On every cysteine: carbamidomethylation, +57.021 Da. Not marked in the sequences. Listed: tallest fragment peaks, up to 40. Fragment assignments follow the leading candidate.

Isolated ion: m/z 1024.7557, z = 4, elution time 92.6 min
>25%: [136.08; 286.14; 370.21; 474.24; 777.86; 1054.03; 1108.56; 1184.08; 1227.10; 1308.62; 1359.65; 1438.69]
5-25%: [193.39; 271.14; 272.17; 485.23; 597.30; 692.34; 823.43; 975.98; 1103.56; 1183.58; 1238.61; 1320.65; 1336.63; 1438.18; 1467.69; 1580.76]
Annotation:
* 136.08 = imm Y
* 286.14 = int GID
* 474.24 = y4
* 485.23 = b5
* 692.34 = b8-H2O
* 823.43 = b9
* 975.98 = y16++
* 1054.03 = y18++
* 1103.56 = y19++
* 1108.56 = b12
* 1183.58 = y20++
* 1184.08 = y20++ M+1
* 1227.10 = y21++
* 1308.62 = y22++
* 1438.18 = y25++
* 1438.69 = y25++ M+1
Assignment: (+42.01)-AGKGEGPAIGIDLGTTYSCVGVWQHDRVEIIANDQGNR (confidence 90%)
Bond coverage: 11 of 37; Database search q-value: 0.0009; Neutral mass: 4094.994 Da; Order not shown by the fragments: A1-E5, G6-I9, G10-D12, G14-T16, G21-V22, W23-D34, Q35-R38

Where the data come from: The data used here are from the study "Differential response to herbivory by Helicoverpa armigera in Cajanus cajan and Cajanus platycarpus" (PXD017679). The sample was obtained from Cajanus cajan. The sample: material: leaf. The digestion used trypsin. Which instrument? Q Exactive HF.